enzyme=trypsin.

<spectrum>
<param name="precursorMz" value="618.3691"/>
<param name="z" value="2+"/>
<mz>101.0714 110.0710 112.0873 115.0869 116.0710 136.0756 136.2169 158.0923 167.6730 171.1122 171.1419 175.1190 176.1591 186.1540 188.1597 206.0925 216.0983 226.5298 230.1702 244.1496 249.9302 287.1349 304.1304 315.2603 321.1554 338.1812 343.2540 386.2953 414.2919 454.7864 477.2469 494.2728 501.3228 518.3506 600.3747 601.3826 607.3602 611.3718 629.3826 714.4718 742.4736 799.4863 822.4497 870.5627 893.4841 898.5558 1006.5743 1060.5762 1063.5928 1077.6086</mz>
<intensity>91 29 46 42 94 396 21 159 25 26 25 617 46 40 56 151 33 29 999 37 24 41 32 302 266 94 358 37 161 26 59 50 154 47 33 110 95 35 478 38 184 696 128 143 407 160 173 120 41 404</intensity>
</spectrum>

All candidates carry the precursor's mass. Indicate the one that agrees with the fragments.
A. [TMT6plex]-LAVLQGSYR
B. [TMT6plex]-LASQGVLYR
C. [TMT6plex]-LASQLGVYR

Candidate C, [TMT6plex]-LASQLGVYR. How many b and y ions match? 7 for A, 10 for B and 13 for C.

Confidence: high, 99%
Peak identities:
tag ion 230.1702
b6+ 799.4863
y1+ 175.1190
b4+ 629.3826
y8+ 893.4841
imm. Y 136.0756
b1+ 343.2540
a1+ 315.2603
y2-NH3+ 321.1554
b5+ 742.4736
b2+ 414.2919
b7+ 898.5558
y1-NH3+ 158.0923
b3+ 501.3228
a7+ 870.5627
y7+ 822.4497
y5+ 607.3602
y2+ 338.1812
imm. Q 101.0714
y4-NH3+ 477.2469
y4+ 494.2728
imm. R-NH3 112.0873
int. ASQ 287.1349
a5+ 714.4718
a2+ 386.2953
b4-H2O+ 611.3718
int. SQ 216.0983
int. LG 171.1122